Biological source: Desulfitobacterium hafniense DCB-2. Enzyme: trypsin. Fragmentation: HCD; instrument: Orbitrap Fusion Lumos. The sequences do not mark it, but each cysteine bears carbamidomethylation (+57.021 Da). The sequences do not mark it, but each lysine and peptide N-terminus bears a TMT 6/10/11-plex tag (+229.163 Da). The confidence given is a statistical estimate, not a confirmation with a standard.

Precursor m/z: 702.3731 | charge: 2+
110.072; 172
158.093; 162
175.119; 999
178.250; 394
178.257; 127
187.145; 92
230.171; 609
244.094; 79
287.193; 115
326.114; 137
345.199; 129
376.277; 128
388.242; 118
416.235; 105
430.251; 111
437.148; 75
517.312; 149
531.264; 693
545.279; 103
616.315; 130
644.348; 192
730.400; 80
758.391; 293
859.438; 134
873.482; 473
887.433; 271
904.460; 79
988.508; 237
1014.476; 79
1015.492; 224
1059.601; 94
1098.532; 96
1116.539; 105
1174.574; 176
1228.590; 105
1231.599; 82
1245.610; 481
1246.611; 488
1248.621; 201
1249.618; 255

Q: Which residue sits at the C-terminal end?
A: It is arginine (R).

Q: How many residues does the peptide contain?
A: Peptide length = 10 residues.

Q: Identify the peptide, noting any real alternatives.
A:
1. GEDLNEQTLR | 99%

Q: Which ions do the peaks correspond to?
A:
  175.119 y1
  517.312 y4
  873.482 y7
  988.508 y8
  287.193 b1
  416.235 b2
  531.264 b3
  644.348 b4
  758.391 b5
  887.433 b6
  1015.492 b7
  1116.539 b8
  158.093 y1-17
  1098.532 b8-18
  388.242 a2
  730.400 a5
  859.438 a6
  244.094 int(NE)
  230.171 whole tag

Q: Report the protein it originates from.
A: Non-specific serine/threonine protein kinase (Dhaf_2499, B8FUB3), residues 561 to 570.

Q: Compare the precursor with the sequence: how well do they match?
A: The calculated m/z is 702.3700, so the error is +4.4 ppm.

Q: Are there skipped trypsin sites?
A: None were missed.